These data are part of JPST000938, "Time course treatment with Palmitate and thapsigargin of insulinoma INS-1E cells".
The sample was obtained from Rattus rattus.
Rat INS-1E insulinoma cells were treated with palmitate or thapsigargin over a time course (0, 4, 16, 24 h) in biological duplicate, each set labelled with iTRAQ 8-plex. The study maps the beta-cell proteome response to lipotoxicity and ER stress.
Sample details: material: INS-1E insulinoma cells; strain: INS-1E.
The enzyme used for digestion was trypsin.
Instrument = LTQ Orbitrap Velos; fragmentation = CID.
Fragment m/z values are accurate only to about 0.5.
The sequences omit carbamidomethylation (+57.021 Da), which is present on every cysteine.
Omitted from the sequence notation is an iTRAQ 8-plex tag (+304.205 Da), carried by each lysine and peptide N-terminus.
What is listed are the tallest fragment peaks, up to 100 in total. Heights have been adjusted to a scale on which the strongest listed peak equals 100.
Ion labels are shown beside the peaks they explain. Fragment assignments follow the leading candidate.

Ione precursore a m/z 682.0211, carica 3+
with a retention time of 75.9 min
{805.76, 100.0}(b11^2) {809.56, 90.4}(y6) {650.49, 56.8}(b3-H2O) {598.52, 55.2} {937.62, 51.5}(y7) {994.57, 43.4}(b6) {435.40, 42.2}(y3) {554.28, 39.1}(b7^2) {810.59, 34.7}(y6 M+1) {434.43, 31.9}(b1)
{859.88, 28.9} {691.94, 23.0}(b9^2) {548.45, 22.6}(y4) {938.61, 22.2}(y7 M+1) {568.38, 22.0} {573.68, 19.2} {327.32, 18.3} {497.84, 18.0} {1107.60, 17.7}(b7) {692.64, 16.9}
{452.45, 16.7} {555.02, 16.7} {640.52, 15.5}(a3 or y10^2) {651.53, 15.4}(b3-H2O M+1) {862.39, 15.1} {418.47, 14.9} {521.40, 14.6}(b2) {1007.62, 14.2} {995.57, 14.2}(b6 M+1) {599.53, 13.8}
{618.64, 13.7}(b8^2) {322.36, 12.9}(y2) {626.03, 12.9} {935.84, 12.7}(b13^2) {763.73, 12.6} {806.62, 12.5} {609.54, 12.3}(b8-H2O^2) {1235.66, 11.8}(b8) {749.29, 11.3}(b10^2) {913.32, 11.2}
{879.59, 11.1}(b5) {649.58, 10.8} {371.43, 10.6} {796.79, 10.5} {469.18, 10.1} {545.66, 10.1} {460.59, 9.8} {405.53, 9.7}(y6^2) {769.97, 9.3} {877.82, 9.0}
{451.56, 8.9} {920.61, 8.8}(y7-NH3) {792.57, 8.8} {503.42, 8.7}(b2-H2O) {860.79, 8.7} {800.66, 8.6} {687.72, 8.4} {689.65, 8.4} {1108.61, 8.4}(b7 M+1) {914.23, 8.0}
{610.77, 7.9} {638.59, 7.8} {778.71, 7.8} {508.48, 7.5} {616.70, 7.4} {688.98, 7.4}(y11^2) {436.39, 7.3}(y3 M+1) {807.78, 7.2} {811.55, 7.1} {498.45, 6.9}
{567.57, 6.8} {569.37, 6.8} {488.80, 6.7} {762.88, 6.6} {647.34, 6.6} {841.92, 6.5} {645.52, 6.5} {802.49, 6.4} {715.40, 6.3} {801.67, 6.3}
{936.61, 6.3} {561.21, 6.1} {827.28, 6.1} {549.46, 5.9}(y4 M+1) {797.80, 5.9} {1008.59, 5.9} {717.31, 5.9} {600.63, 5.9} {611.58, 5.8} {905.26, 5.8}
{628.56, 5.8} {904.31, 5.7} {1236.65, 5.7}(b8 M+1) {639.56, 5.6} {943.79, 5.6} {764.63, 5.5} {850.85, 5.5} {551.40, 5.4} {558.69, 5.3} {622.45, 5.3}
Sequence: ESFPNDLQFNILM(ox)R
How sure: 99%
Lower-ranked matches: none
Modifications: oxidation on M13 | Explained intensity: 53% | Residues the ladder does not order: P4-N5